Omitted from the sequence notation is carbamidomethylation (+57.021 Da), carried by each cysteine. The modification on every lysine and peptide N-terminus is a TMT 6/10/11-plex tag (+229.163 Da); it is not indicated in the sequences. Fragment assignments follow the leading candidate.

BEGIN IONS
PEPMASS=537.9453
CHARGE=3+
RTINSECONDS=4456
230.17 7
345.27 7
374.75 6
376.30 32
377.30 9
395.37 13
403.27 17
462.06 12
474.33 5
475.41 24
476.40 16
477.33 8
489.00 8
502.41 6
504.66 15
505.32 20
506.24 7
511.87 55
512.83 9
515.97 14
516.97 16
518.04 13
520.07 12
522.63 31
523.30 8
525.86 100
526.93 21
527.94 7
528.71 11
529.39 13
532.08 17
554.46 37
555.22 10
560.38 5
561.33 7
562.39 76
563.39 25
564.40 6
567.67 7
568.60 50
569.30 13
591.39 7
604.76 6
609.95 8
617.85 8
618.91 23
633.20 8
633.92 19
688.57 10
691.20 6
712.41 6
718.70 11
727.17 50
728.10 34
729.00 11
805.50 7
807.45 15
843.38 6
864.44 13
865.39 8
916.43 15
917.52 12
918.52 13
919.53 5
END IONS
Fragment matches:
- y1, 376.30
- y2, 505.32
- y3, 562.39
- y4 2+, 374.75
- y5, 805.50
- y8 2+, 591.39
- b5, 807.45
- b6, 864.44
- b7 2+, 525.86
- b8 2+, 554.46
- b9 2+, 618.91
- b5-H2O 2+, 395.37
- b7-H2O 2+, 516.97
- b9-H2O 2+, 609.95
- a2 or y5 2+, 403.27
- prec-H2O 3+, 532.08
- y1 13C, 377.30
- y2 13C, 506.24
- y3 13C, 563.39
- b6 13C, 865.39
Best match: SNQTM[Oxidation]GWGEK
Chance of being right: 99%
Modified residues: oxidation on M5
Precursor mass error: +0.8 ppm
Share of listed intensity explained: 42%
Protein: Mitogen-activated protein kinase kinase kinase kinase 4 (MAP4K4, O95819)
Position in protein: 1170-1179
Order taken from the database: S1-N2, Q3-M5

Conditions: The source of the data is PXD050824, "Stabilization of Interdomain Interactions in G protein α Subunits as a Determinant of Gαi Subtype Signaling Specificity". The sample was prepared from Homo sapiens. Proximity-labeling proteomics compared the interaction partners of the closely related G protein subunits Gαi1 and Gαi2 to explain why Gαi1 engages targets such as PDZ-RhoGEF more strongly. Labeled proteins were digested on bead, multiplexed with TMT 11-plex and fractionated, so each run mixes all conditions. The proteins were cleaved with trypsin. Instrument = Orbitrap Fusion; fragmentation = CID. Fragment m/z values are accurate only to about 0.5.